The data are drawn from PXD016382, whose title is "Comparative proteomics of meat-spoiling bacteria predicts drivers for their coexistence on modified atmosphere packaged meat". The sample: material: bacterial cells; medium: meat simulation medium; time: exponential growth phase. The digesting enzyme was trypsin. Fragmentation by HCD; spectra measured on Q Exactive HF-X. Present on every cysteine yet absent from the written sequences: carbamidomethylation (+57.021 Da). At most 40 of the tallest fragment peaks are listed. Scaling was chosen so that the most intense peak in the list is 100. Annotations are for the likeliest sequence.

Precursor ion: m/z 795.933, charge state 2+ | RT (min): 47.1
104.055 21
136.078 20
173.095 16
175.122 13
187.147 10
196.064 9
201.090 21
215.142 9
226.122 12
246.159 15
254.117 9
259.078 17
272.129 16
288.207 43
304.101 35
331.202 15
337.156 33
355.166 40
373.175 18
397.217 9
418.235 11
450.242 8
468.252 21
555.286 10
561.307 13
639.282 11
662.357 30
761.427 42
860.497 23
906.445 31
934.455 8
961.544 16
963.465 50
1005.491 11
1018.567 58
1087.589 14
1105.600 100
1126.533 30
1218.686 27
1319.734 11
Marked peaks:
ion	m/z
y1	175.122
y2	288.207
y5	561.307
y6	662.357
y7	761.427
y8	860.497
y9	961.544
y10	1018.567
y11	1105.600
y12	1218.686
y13	1319.734
b2	201.090
b3	272.129
b4	373.175
y11-H2O	1087.589
b3-H2O	254.117
b4-H2O	355.166
b5-H2O	468.252
b6-H2O	555.286
a2	173.095
int(TL-CO)	187.147
int(TL)	215.142
What it could be:
1) EAATLSGTVVTASDLR, 99%
Modifications: none
Chemical formula: C66H115N19O26
Calculated monoisotopic mass: 1589.8261 Da
Share of listed intensity explained: 62%
Protein match: UDP-N-acetylglucosamine 1-carboxyvinyltransferase (murAB, A0A1D2LBL5)
Protein positions: 359-374
Taxon: Brochothrix thermosphacta
Observed mass: 1589.851 Da
Stretches of unproven order: E1-A2, A12-D14
Probable co-eluting peptide: DGMYYGPGIYDDAR (2+, m/z 796.85): y2 246.159, b3 304.101, y5 639.282, y8 906.445, y9 963.465, y10 1126.533